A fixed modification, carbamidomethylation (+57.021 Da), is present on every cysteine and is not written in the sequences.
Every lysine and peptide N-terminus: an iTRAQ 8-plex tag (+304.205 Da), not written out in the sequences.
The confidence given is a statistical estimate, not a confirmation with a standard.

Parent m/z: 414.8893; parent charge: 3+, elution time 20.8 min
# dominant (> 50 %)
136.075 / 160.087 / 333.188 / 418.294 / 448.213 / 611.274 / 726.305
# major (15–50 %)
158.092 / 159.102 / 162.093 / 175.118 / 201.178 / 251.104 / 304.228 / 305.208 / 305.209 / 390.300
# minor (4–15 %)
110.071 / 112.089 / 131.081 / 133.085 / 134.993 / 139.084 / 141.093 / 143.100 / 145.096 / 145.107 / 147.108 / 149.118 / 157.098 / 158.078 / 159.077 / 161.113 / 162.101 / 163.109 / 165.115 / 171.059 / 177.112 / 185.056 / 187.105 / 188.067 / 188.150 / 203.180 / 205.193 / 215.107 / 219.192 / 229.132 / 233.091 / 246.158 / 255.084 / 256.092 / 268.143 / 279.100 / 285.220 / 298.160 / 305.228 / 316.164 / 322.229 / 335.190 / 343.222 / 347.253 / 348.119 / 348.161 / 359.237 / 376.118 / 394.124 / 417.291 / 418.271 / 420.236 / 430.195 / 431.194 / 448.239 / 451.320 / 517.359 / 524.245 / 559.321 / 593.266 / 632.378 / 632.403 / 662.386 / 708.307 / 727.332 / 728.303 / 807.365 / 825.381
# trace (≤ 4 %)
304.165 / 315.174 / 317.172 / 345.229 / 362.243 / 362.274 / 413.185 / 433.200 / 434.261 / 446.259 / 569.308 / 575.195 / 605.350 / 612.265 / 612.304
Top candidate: LVDYDSAR, probability 99%
Monoisotopic mass: 1241.6559 Da; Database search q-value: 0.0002; Precursor neutral mass: 1241.646 Da; Residues the ladder does not order: none
Explained peaks:
131.081	int. SA-CO
136.075	immonium Y
158.092	y1-NH3
159.077	int. SA
175.118	y1
229.132	y2-NH3
246.158	y2
305.209	intact tag
315.174	y3-H2O
316.164	y3-NH3
333.188	y3
390.300	a1
394.124	int. DYD
413.185	y7 2+
418.294	b1
431.194	y4-NH3
448.213	y4
517.359	b2
593.266	y5-H2O
611.274	y5
632.403	b3
708.307	y6-H2O
726.305	y6
807.365	y7-H2O
825.381	y7

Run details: The sample material stems from Mus musculus. Recorded for this sample: material: cultured fibroblast cells; time: 24 h treatment; medium: DMEM with 10% fetal bovine serum; mixed in run: normal NIH-3T3 and Ras-transformed NIH-3T3 cells treated with vehicle (DMSO), geldanamycin, PU-H71 or pochoxime A. The digestion used trypsin. MS/MS acquired on TripleTOF 5600.